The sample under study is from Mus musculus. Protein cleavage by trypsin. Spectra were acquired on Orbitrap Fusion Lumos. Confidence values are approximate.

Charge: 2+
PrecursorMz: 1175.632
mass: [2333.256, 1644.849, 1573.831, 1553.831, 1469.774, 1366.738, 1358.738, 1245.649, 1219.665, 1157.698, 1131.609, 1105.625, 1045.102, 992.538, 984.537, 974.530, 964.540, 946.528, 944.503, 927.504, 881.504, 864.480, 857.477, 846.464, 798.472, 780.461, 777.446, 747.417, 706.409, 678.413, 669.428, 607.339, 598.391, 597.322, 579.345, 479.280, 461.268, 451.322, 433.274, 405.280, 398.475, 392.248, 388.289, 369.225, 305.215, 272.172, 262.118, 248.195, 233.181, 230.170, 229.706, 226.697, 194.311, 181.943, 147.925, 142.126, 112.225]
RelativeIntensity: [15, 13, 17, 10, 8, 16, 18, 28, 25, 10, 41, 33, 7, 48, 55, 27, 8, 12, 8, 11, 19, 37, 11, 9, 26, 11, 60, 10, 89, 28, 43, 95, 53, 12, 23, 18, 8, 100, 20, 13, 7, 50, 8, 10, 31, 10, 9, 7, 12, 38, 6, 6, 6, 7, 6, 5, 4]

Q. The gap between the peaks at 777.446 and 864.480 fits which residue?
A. The gap is 87.034, which matches serine (S), residue mass 87.032.

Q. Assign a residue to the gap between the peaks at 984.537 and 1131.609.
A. Delta = 147.072; match: phenylalanine (F) (residue mass 147.068).

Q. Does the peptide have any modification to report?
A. Yes (a TMTpro tag on the N-terminus and a TMTpro tag on K16).

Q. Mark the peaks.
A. int NF (262.118); cleaved tag (305.215); b1 (392.248); y1 (451.322); b2-H2O (461.268); b2 (479.280); a3 (579.345); y2 (598.391); b3 (607.339); y3 (669.428); a4 (678.413); b4 (706.409); b5 (777.446); y4-H2O (780.461); y4 (798.472); b6-H2O (846.464); b6 (864.480); a7 (964.540); b7-H2O (974.530); y6 (984.537); b7 (992.538); b8 (1105.625); y7 (1131.609); b9 (1219.665); y8 (1245.649); y9 (1358.738); b10 (1366.738); y10-NH3 (1469.774); y11 (1573.831); y12 (1644.849)

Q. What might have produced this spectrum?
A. [TMTpro]-SSQVASQLNFGEEAFK[TMTpro]
Assignment confidence: 0.99

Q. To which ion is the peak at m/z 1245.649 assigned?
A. For m/z 1245.649, the assignment is y8: the last 8 residues (NFGEEAFK), charge 1+.

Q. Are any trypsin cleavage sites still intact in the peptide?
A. The peptide contains none.

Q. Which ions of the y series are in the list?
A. y1, y2, y3, y4, y6, y7, y8, y9, y11 and y12.